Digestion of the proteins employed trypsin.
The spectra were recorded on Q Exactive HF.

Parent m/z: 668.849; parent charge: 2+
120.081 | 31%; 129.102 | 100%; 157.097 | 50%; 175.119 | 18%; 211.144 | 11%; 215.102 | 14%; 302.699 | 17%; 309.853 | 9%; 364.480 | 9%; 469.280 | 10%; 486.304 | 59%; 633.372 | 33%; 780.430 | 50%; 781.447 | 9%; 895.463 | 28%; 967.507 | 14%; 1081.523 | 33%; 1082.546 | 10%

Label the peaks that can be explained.
175.119 [y1 +R], 486.304 [y4 +PLT], 633.372 [y5 +F], 895.463 [y7 +DF], 1081.523 [y9 +DA], 157.097 [b2 +GV], 469.280 [y4-NH3], 129.102 [a2], 211.144 [int PL], 215.102 [int VD], 120.081 [F immonium]

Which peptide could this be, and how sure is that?
GVVDADFFPLTR
Chance of being right: 99%

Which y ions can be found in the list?
y1, y4, y5, y7 and y9.

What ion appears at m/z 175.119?
The peak at m/z 175.119 is the ion y1, which here means the last residue (R), charge 1+.

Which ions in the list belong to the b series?
b2.